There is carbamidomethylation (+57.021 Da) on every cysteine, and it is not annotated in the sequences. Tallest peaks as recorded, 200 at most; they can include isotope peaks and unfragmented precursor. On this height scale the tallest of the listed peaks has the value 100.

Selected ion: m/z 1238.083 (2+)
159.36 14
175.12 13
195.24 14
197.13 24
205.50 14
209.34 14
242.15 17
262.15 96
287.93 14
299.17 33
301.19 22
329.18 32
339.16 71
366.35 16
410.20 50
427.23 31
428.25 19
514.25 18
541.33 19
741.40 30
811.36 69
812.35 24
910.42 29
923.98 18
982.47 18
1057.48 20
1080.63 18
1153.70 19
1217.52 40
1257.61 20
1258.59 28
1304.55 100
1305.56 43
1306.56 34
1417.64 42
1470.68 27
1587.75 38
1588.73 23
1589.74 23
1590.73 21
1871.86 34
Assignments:
y1+ +R 175.12
y2+ +S 262.15
y7+ 811.36
y8+ +V 910.42
y9+ +F 1057.48
y10+ +C 1217.52
y11+ +S 1304.55
y12+ +I 1417.64
y14+ +GL 1587.75
b2+ +QL 242.15
b4+ +NA 427.23
y17-CH4SO+ 1871.86
b3-NH3+ 339.16
b4-NH3+ 410.20
int. LNA 299.17
y11+ iso1 1305.56
y11+ iso2 1306.56
Best hit: QLNALSNM(ox)GLISCFVGM(diox)LTDSR [0.85]; alternatively anything else [0.15]
Modifications: oxidation on M8 and dioxidation on M17
Molecular formula: C102H171N29O36S3
Theoretical neutral mass: 2474.1604 Da
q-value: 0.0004
Species: Flavobacterium johnsoniae

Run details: Sample organism: Flavobacterium johnsoniae UW101. Recorded for this sample: strain: UW101; material: soluble fraction; extract: SDS-PAGE gel bands, trypsin digest. The protease here was trypsin. Which instrument? Orbitrap Fusion Lumos.